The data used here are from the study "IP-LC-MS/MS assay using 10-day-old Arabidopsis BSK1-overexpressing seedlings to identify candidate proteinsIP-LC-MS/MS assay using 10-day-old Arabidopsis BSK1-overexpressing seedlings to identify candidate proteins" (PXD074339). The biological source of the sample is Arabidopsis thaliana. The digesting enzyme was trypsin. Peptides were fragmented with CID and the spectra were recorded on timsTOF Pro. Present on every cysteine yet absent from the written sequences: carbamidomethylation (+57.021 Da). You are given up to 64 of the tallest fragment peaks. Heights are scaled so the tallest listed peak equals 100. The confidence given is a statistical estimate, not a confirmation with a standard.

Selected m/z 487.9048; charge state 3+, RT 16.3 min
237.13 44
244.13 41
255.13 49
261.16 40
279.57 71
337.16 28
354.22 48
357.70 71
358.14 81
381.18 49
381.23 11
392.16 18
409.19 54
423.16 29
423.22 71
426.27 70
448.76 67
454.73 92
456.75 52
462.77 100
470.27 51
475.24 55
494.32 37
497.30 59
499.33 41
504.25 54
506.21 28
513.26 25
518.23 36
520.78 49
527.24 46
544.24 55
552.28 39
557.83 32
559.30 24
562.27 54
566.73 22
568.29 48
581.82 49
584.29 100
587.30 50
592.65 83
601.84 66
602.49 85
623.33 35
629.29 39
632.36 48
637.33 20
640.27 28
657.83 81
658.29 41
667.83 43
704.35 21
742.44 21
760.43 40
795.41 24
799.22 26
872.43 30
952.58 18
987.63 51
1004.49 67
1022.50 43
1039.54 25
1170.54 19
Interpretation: FFEDYKKNENK (0.90)
Modified residues: none; Intensity explained: 12%; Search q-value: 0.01; Measured neutral mass: 1460.693 Da; Residues whose order the peaks leave open: E3-Y5, N8-N10
Assignments: 584.29 y9++ | 657.83 y10++ | 504.25 y4 | 244.13 y2-NH3 | 658.29 b10++ | 760.43 y6